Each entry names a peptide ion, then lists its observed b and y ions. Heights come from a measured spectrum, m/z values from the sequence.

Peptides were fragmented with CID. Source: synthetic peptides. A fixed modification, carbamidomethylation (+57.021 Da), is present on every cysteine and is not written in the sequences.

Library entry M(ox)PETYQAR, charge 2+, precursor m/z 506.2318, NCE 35
BEGIN PEAKS
175.119 40 "y1";
245.095 270 "b2";
246.156 210 "y2";
319.666 20 "y5²⁺";
374.215 609 "y3";
432.714 260 "y7²⁺";
475.186 999 "b4";
537.278 400 "y4";
638.249 799 "b5";
766.308 40 "b6";
767.368 629 "y6";
837.345 20 "b7";
864.421 220 "y7"
END PEAKS

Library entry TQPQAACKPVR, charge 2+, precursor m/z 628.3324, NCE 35
BEGIN PEAKS
230.114 30 "b2";
371.240 20 "y3";
513.779 999 "y9²⁺";
659.366 10 "y5";
730.403 30 "y6";
801.440 50 "y7";
1026.551 240 "y9"
END PEAKS

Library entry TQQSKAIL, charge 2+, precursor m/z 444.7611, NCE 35
BEGIN PEAKS
132.102 145 "y1";
230.114 483 "b2";
245.186 81 "y2";
316.223 32 "y3";
322.672 145 "b6²⁺";
330.208 16 "y6²⁺";
358.172 97 "b3";
379.214 725 "b7²⁺";
394.237 48 "y7²⁺";
531.350 193 "y5";
573.299 113 "b5";
644.336 580 "b6";
659.409 983 "y6";
757.420 999 "b7"
END PEAKS